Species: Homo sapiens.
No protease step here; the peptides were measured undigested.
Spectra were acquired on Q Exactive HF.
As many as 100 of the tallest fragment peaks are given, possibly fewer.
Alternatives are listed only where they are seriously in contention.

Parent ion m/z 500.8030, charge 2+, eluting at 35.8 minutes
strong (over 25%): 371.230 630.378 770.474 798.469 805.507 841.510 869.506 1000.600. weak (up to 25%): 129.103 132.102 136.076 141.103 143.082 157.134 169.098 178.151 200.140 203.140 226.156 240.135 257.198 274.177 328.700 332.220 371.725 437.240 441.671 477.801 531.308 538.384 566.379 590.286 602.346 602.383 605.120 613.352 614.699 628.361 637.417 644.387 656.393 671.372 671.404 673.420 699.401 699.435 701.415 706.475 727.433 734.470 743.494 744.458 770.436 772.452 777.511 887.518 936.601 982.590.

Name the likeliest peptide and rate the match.
KRM(+15.99)VVPAAL
Confidence: 99%

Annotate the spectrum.
b8 = 869.506 | precursor = 1000.600 | b7 = 798.469 | b5 = 630.378 | a8 = 841.510 | y4 = 371.230 | b8-CH4SO = 805.507 | a7 = 770.474 | y2 = 203.140 | b7-CH4SO = 734.470 | a5 = 602.383 | b5-CH4SO = 566.379 | int(PA) = 169.098 | b6 = 727.433 | y1 = 132.102 | int(PAA) = 240.135 | a6 = 699.435 | int(PA-CO) = 141.103 | b4 = 531.308 | b5-NH3 = 613.352 | int(AA) = 143.082 | y3 = 274.177